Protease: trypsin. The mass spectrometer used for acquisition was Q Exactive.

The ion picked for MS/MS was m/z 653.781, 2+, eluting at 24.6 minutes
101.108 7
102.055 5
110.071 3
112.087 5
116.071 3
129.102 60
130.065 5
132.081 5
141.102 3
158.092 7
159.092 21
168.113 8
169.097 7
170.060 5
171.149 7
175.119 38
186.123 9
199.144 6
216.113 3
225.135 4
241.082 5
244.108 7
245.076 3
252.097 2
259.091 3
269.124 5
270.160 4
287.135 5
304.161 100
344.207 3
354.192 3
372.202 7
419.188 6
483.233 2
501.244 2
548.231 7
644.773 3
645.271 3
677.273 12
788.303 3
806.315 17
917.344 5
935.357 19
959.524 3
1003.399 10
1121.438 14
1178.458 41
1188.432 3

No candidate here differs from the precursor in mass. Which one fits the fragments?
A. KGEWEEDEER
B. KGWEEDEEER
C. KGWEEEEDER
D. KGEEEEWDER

C, namely KGWEEEEDER. A count of matched b and y ions gives 10 for A, 11 for B, 13 for C and 8 for D.

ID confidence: high, 99%
What each peak is:
101.108	a1
102.055	E immonium
112.087	R-NH3 immonium
158.092	y1-NH3
159.092	W immonium
168.113	b2-H2O
169.097	b2-NH3
175.119	y1
186.123	b2
216.113	internal-GW-CO
241.082	internal-EE-H2O
244.108	internal-GW
245.076	internal-ED
259.091	internal-EE
287.135	y2-NH3
304.161	y2
344.207	a3
354.192	b3-H2O
372.202	b3
419.188	y3
483.233	b4-H2O
501.244	b4
548.231	y4
644.773	parent-H2O^2
645.271	parent-NH3^2
677.273	y5
788.303	y6-H2O
806.315	y6
917.344	y7-H2O
935.357	y7
1003.399	b8
1121.438	y8
1178.458	y9